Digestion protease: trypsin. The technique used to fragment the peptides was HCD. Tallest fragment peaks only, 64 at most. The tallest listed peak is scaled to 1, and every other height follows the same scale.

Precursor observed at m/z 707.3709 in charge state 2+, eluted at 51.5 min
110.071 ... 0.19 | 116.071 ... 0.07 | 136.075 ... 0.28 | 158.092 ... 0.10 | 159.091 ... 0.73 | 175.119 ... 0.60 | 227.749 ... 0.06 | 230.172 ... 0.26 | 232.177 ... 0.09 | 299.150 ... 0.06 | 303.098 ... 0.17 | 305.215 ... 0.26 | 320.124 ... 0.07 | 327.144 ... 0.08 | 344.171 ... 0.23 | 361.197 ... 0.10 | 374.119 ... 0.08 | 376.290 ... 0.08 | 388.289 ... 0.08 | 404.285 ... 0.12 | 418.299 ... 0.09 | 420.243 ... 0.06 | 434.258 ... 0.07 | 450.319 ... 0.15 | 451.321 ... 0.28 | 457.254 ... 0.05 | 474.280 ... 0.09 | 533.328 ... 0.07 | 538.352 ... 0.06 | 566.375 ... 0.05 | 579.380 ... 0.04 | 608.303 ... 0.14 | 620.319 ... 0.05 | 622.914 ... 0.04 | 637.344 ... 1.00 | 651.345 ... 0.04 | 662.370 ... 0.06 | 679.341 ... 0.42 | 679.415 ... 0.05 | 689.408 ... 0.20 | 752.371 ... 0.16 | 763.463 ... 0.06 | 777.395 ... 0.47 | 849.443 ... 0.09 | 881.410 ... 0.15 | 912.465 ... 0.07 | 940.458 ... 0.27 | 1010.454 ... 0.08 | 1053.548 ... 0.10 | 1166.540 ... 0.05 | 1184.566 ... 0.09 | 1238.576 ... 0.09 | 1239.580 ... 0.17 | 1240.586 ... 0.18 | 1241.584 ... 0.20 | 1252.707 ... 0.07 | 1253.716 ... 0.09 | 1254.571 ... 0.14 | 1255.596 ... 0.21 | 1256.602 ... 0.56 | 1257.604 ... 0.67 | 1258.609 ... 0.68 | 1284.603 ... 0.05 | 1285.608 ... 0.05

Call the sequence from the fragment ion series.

Precursor m/z 707.3709 at 2+ works out to 1412.727 Da neutral mass.

y series, reading in from the C-terminus, initial value water plus a proton (19.018):
y1 175.119: +156.101 = R
y2 361.197: +186.078 = W
y3 474.280: +113.083 = L/I
y4 637.344: +163.064 = Y
y5 752.371: +115.027 = D
y6 881.410: +129.039 = E
y7 1010.454: +129.044 = E
Remainder from the last y ion to MH+: 403.28 = V with the terminal +304.21

b series, N-terminal end first, starting from the mass of a proton (1.007):
b1 404.285: +403.278 = V with the terminal +304.21
b2 533.328: +129.043 = E
b3 662.370: +129.042 = E
b4 777.395: +115.025 = D
b5 940.458: +163.063 = Y
b6 1053.548: +113.090 = L/I
The whole peptide (MH+ - H2O) lies 342.18 above the last b ion, matching a gap that could be R + W

The sequence assigned to this spectrum is [+304.2071]-VEEDYLWR, and its computed mass is 1412.726 Da. These steps cannot tell L from I.

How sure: confident, 99%
Fragment assignments:
175.12  y(1)
361.20  y(2)
474.28  y(3)
637.34  y(4)
752.37  y(5)
881.41  y(6)
1010.45  y(7)
404.29  b(1)
533.33  b(2)
662.37  b(3)
777.40  b(4)
940.46  b(5)
1053.55  b(6)
158.09  y(1)-NH3
344.17  y(2)-NH3
457.25  y(3)-NH3
620.32  y(4)-NH3
376.29  a(1)
912.47  a(5)
374.12  int EED
136.08  Imm-Y
159.09  Imm-W
305.22  cleaved tag